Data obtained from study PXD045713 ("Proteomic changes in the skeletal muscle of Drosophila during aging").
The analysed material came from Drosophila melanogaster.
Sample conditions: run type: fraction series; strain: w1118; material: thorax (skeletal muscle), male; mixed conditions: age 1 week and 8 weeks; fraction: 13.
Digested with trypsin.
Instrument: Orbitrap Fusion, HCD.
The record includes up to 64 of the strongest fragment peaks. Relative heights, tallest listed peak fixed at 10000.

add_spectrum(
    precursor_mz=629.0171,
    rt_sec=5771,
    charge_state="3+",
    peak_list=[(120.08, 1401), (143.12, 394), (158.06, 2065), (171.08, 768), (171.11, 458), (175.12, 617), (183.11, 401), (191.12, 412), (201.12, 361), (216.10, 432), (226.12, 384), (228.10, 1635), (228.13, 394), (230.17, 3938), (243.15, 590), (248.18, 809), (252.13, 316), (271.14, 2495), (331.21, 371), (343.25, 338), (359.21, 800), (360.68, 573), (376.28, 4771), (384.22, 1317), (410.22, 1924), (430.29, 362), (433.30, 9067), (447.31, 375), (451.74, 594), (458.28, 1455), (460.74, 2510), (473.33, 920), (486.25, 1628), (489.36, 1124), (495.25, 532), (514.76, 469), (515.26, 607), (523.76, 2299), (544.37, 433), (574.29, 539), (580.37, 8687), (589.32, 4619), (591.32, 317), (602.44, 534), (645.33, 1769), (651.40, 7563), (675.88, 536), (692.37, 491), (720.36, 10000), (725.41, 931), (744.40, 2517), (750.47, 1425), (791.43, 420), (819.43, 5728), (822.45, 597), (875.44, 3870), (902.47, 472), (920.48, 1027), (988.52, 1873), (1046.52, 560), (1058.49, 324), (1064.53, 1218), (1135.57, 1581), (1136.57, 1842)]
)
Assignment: (tmt)-EVMMVTSGAVAFGK(tmt), 99%
Matched intensity: 64%
Backbone bonds with an ion: 12 of 13
Organism: Drosophila melanogaster
Neutral mass: 1884.029 Da
Stretches of unproven order: S7-G8
What each peak is: y1 = 376.28, y2 = 433.30, y3 = 580.37, y4 = 651.40, y5 = 750.47, b1 = 359.21, b2 = 458.28, b3 = 589.32, b4 = 720.36, b5 = 819.43, b6 = 920.48, b8 = 1064.53, b9 = 1135.57, b6-H2O = 902.47, b8-H2O = 1046.52, a2 = 430.29, a4 = 692.37, a5 = 791.43, internal AV-CO = 143.12, internal AV = 171.11, internal VT-H2O = 183.11, internal VT = 201.12, internal SGA = 216.10, internal GAV = 228.13, imm(F) = 120.08, whole tag = 230.17, b9 isotope = 1136.57